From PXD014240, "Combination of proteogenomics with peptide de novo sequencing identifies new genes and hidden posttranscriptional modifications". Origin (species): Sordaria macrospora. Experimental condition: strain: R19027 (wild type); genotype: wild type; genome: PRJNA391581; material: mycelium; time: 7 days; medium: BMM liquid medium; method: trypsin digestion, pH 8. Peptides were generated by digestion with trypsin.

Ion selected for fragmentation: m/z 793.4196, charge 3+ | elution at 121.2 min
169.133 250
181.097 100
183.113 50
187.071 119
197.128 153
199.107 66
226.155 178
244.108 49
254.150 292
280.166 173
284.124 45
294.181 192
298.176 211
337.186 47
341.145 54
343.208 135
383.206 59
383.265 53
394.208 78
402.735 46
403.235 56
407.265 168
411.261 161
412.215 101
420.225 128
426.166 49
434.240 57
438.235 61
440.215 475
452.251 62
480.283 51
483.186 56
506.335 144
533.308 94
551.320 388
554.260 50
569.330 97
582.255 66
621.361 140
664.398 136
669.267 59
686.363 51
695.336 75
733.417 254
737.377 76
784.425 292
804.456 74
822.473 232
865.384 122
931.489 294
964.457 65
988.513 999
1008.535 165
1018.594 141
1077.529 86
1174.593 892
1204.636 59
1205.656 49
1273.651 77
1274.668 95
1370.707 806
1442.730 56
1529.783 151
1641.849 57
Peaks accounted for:
* 294.181 = y2
* 407.265 = y3
* 506.335 = y4
* 621.361 = y5
* 784.425 = y6
* 931.489 = y7
* 988.513 = y8
* 1174.593 = y9
* 1273.651 = y10
* 1370.707 = y11
* 1641.849 = y14
* 187.071 = b2
* 284.124 = b3
* 341.145 = b4
* 440.215 = b5
* 737.377 = b8
* 1008.535 = b11
* 412.215 = a5
* 169.133 = int VP-CO
* 181.097 = int PT-H2O
* 197.128 = int VP
* 199.107 = int PT
* 244.108 = int WG
* 254.150 = int PGV
* 280.166 = int VPT-H2O
* 298.176 = int VPT
* 383.206 = int PVW
* 411.261 = int PTVL
* 426.166 = int FYD
* 452.251 = int PGVPT
* 483.186 = int GFYD
* 551.320 = int PGVPTV
* 569.330 = int PTVLSA
Matches:
1) GEPGVPTVLSAPVWGFYDVLFK: 99%
Mods: none
Chemical formula: C116H168N24O30
Error: +0.5 ppm
Share of listed intensity explained: 72%
Backbone bonds with an ion: 15 of 21
Species: Sordaria macrospora
Residues whose order the peaks leave open: G1-E2, P6-V8, L9-A11, F21-K22